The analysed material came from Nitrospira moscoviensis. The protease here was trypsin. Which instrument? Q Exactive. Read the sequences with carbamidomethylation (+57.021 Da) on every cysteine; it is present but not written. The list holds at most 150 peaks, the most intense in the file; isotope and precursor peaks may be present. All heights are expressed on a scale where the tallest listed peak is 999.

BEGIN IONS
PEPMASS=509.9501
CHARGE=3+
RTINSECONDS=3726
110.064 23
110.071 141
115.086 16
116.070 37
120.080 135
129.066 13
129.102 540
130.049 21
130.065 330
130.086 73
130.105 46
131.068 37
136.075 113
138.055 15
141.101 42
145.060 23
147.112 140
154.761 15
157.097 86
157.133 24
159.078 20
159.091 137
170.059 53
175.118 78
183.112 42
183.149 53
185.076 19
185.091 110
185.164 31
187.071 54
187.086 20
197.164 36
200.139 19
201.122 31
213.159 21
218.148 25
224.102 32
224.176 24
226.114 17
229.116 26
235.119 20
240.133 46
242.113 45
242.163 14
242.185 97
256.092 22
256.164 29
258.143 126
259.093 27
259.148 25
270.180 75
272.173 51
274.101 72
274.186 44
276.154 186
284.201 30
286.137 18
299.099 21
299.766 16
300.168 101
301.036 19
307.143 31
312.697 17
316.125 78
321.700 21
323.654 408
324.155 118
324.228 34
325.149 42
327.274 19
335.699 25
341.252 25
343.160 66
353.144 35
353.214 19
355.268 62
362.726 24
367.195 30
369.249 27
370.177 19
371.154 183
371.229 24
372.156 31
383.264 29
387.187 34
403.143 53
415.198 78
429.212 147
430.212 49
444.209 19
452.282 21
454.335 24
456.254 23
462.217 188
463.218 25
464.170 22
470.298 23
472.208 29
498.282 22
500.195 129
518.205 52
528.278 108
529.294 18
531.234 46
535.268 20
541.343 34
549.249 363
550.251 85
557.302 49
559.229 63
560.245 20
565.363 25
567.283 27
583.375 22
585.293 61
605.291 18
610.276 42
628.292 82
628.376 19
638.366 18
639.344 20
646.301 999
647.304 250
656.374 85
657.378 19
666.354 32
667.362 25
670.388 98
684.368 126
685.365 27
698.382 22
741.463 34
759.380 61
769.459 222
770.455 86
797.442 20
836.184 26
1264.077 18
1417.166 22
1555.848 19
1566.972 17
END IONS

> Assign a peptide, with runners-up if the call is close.
* IKIWEVLPSGEEK, probability 99%

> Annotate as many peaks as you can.
| m/z | ion |
|---|---|
| 129.102 | y1-H2O |
| 130.086 | y1-NH3 |
| 145.060 | internal SG |
| 147.112 | y1 |
| 157.097 | internal PS-CO |
| 159.091 | imm(W) |
| 185.091 | internal PS |
| 185.164 | internal VL-CO |
| 187.071 | internal GE |
| 201.122 | internal EV-CO |
| 213.159 | internal VL |
| 224.102 | internal PSG-H2O |
| 224.176 | b2-H2O |
| 229.116 | internal EV |
| 242.113 | internal PSG |
| 242.185 | b2 |
| 256.092 | internal SGE-H2O |
| 258.143 | y2-H2O |
| 259.093 | internal EE |
| 259.148 | y2-H2O M+1 |
| 272.173 | internal IW-CO |
| 274.101 | internal SGE |
| 276.154 | y2 |
| 300.168 | internal IW |
| 316.125 | internal WE |
| 323.654 | y6(2+) |
| 324.155 | y6(2+) M+1 |
| 327.274 | a3 |
| 335.699 | b5(2+) |
| 355.268 | b3 |
| 371.154 | internal PSGE |
| 372.156 | internal PSGE M+1 |
| 387.187 | y3-H2O |
| 403.143 | internal SGEE |
| 415.198 | internal WEV |
| 429.212 | internal IWE |
| 430.212 | internal IWE M+1 |
| 444.209 | y4-H2O |
| 462.217 | y4 |
| 463.218 | y4 M+1 |
| 500.195 | internal PSGEE |
| 528.278 | internal IWEV |
| 531.234 | y5-H2O |
| 541.343 | b4 |
| 549.249 | y5 |
| 550.251 | y5 M+1 |
| 557.302 | internal KIWE |
| 628.292 | y6-H2O |
| 646.301 | y6 |
| 647.304 | y6 M+1 |
| 670.388 | b5 |
| 741.463 | a6 |
| 759.380 | y7 |
| 769.459 | b6 |
| 770.455 | b6 M+1 |

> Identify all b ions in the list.
b2, b3, b4, b5 and b6.

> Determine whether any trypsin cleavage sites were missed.
Yes: after K2 (1 in all).

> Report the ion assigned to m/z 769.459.
Assignment for m/z 769.459: b6, i.e. the first 6 residues (IKIWEV), charge 1+.

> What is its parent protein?
Uncharacterized protein (NITMOv2_3628, A0A0K2GGD6), residues 202 to 214.